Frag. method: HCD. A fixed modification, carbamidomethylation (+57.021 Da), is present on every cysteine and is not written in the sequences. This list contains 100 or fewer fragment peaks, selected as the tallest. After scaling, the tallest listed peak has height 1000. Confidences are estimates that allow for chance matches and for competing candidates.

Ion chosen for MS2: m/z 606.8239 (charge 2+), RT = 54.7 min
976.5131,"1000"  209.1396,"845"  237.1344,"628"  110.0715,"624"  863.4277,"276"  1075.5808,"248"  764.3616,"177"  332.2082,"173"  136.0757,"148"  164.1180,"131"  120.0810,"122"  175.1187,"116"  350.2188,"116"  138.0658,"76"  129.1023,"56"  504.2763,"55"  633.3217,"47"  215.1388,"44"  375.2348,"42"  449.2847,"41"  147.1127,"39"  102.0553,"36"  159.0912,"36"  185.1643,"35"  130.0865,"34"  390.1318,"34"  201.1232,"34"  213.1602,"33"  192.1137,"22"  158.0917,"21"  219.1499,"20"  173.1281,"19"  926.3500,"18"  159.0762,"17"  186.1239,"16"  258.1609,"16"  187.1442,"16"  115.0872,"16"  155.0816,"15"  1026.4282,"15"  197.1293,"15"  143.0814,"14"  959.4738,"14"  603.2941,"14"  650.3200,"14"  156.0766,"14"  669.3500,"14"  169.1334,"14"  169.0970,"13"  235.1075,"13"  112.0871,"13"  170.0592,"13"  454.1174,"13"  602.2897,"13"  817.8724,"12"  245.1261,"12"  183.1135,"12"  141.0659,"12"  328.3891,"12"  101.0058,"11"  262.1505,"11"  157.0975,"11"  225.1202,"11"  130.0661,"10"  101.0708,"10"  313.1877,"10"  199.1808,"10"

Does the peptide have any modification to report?
No, there is none to report.

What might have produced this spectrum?
HVLVMEEISR (0.99)

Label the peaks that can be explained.
102.0553 is Imm-E; 110.0715 is Imm-H; 112.0871 is Imm-R-NH3; 158.0917 is y1-NH3; 173.1281 is int IS-CO; 175.1187 is y1; 183.1135 is int IS-H2O; 185.1643 is int VL-CO; 201.1232 is int IS; 209.1396 is a2; 213.1602 is int VL; 237.1344 is b2; 245.1261 is y2-NH3; 262.1505 is y2; 332.2082 is b3-H2O; 350.2188 is b3; 375.2348 is y3; 390.1318 is int MEE; 449.2847 is b4; 504.2763 is y4; 633.3217 is y5; 764.3616 is y6; 863.4277 is y7; 976.5131 is y8; 1075.5808 is y9

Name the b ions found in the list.
b2, b3 and b4.